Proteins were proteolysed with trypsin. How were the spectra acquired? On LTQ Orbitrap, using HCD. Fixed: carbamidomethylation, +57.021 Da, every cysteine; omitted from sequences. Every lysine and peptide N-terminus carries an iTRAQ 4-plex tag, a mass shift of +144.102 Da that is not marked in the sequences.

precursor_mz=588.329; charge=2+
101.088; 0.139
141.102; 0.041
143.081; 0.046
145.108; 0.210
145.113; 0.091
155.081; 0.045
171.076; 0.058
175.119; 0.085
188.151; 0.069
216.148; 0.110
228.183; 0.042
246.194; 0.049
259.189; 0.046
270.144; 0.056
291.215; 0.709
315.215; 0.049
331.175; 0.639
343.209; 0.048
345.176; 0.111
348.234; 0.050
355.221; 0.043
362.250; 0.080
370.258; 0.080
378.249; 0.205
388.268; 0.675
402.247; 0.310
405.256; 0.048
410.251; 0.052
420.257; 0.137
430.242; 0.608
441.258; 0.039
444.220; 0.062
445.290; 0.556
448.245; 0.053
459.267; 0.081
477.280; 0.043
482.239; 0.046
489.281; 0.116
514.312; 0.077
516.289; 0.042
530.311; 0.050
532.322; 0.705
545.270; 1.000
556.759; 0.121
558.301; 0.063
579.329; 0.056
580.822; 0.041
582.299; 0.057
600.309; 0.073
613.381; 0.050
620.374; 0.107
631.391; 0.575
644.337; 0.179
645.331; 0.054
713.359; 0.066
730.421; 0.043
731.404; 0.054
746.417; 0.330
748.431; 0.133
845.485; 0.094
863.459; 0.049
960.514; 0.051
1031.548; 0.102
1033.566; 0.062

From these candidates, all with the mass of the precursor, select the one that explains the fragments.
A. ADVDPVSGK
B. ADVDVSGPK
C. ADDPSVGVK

Candidate B. b and y ions matched to peaks: 10 for A, 13 for B and 5 for C.

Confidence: 99%
Ion assignments: 545.270 (b4) | 291.215 (y1) | 532.322 (y4) | 388.268 (y2) | 331.175 (b2) | 430.242 (b3) | 631.391 (y5) | 445.290 (y3) | 746.417 (y6) | 402.247 (a3) | 644.337 (b5) | 216.148 (b1) | 845.485 (y7) | 370.258 (y2-18) | 514.312 (y4-18) | 188.151 (a1) | 713.359 (b6-18) | 579.329 (precursor-18^2) | 960.514 (y8) | 613.381 (y5-18) | 155.081 (GP internal)